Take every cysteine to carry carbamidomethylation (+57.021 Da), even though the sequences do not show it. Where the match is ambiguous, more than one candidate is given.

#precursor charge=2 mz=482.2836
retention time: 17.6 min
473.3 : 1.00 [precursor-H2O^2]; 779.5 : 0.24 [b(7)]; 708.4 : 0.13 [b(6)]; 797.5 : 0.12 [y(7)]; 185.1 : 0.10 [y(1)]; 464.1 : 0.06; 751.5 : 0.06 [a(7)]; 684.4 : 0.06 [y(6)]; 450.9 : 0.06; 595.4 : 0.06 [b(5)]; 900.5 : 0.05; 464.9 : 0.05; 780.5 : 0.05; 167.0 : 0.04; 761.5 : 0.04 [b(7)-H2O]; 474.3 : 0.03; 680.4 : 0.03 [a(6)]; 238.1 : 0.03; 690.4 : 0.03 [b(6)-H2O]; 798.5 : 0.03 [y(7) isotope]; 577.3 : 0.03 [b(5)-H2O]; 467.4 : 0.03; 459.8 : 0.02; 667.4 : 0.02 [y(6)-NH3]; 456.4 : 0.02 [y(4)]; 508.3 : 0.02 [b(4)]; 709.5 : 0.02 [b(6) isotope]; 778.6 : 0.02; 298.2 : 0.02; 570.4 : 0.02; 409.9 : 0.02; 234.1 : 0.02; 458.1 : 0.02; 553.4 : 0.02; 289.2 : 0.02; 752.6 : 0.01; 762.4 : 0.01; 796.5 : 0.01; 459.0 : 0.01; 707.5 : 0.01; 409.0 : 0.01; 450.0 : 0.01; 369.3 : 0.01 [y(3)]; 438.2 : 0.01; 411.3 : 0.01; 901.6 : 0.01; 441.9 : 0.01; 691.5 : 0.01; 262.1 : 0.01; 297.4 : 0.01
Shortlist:
1. R(+10)LNNSLAR(+10), 0.99
Modifications: a heavy SILAC label on R1 and a heavy SILAC label on R8 | Formula: C26[13C]12H70N8[15N]8O12 | Calculated monoisotopic mass: 962.5524 Da | Bonds covered: 6 of 7 | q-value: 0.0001 | From protein: Probable branched-chain-amino-acid aminotransferase (ilvE, P63512) | Position in protein: 93-100 | Organism: Staphylococcus aureus | Observed mass: 962.553 Da

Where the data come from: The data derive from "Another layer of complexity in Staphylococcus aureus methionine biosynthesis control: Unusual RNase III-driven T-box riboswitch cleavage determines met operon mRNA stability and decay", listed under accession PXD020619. The sample comes from Staphylococcus aureus subsp. aureus str. Newman. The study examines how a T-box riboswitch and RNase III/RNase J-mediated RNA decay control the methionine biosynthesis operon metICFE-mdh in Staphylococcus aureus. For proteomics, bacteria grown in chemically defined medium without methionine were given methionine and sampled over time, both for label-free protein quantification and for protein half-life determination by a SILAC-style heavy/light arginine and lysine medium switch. Digestion of the proteins employed trypsin. Fragmented by CID. Low-resolution MS/MS; allow 0.5 m/z on fragment masses.